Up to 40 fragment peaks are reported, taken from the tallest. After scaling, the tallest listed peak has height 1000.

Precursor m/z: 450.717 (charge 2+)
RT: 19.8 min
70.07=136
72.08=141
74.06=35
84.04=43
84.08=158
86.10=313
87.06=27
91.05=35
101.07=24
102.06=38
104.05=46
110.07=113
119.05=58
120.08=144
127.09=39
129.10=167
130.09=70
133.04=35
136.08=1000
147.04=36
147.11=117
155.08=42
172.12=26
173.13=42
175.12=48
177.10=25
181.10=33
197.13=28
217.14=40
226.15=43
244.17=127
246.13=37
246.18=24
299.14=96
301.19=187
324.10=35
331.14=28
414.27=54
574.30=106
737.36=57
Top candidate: YYC[Carbamidomethyl]LGPK
ID confidence: very strong, 99%
Elemental formula: C42H61N9O11S
Backbone bonds with an ion: 6 of 6
Protein match: Apoptosis-inducing factor, putative (PF3D7_0720400, Q8IBP8)
Location: 136-142
Species: Plasmodium falciparum
Neutral mass: 899.419 Da
Annotation: 70.07 (Imm-P), 84.08 (Imm-K-17), 86.10 (Imm-L/I), 127.09 (internal-GP-28), 129.10 (y1-18), 130.09 (y1-17), 133.04 (Imm-C(cam)), 136.08 (Imm-Y), 147.11 (y1), 155.08 (internal-GP), 226.15 (y2-18), 244.17 (y2), 299.14 (a2), 301.19 (y3), 324.10 (internal-YC[Carbamidomethyl]), 331.14 (internal-C[Carbamidomethyl]LG), 414.27 (y4), 574.30 (y5), 737.36 (y6)

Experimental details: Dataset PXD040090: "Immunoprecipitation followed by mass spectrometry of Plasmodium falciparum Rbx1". The sample comes from Plasmodium falciparum 3D7. The sample: genotype: episomal PfRbx1-myc expression; treatment: Myc-Trap immunoprecipitation; extract: anti-Myc immunoprecipitate eluate. The protease here was trypsin. Peptides were fragmented with HCD and the spectra were recorded on Q Exactive HF.